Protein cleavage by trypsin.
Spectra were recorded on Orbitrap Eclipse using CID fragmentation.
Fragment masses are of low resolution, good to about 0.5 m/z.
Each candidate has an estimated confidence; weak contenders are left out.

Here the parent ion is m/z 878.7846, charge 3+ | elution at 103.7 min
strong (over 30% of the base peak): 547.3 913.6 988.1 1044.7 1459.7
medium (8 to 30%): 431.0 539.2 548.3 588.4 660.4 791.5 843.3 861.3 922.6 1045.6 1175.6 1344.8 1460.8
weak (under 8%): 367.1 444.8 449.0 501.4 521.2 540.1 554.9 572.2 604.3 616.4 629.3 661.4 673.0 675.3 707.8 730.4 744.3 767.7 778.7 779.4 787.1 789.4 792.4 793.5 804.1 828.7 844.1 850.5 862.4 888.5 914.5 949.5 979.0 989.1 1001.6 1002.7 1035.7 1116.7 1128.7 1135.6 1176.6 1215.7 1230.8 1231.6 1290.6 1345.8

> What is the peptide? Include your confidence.
[+304.2071]-QLENVLDDLDPESAMLPAGFR [very strong]

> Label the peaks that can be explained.
547.3 is y(5)+; 548.3 is y(5)+ isotope; 588.4 is y(11)++; 660.4 is y(6)+; 661.4 is y(6)+ isotope; 675.3 is b(3)+; 730.4 is b(10)++; 789.4 is b(4)+; 791.5 is y(7)+; 792.4 is y(7)+ isotope; 843.3 is b(12)++; 888.5 is b(5)+; 913.6 is b(14)-H2O++; 922.6 is b(14)++; 949.5 is y(9)+; 979.0 is b(15)-H2O++; 988.1 is b(15)++; 1001.6 is b(6)+; 1002.7 is b(6)+ isotope; 1044.7 is b(16)++; 1116.7 is b(7)+; 1128.7 is b(18)++; 1175.6 is y(11)+; 1176.6 is y(11)+ isotope; 1230.8 is b(20)++; 1290.6 is y(12)+; 1344.8 is b(9)+; 1345.8 is b(9)+ isotope; 1459.7 is b(10)+; 1460.8 is b(10)+ isotope

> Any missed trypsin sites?
Count: 0.

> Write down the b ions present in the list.
b3, b4, b5, b6, b7, b9, b10, b12, b14, b15, b16, b18 and b20.